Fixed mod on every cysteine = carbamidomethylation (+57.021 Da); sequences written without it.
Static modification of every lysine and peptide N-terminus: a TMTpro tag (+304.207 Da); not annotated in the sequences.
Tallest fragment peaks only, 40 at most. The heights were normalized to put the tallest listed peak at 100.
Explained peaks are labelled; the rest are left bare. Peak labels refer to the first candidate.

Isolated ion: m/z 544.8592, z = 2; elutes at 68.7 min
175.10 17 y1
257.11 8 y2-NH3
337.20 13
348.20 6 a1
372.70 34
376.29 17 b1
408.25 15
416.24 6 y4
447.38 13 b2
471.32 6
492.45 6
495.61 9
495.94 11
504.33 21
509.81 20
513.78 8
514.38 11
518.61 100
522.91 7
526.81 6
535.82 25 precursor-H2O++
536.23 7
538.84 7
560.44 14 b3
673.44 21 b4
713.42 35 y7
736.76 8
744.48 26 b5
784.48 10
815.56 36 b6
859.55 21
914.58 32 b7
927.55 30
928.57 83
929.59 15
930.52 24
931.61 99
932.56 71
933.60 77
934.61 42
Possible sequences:
#1 AALLAAVR - near certain, 99%
Mods: only the fixed ones; Explained intensity: 25%; Protein: Uncharacterized protein (KY5_0196, A0A291Q141); Location: 383-390; Organism: Streptomyces formicae; Precursor neutral mass: 1087.704 Da; Order not fixed by the main ion series: none

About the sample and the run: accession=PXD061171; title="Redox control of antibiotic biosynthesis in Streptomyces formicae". Organism of origin: Streptomyces formicae. Sample details: material: whole-cell biomass; medium: SFM agar; time: 5 days growth. enzyme=trypsin. Fragmentation was carried out by CID, with Orbitrap Eclipse as the instrument. Fragments were measured at unit resolution, so match them within 0.5 m/z.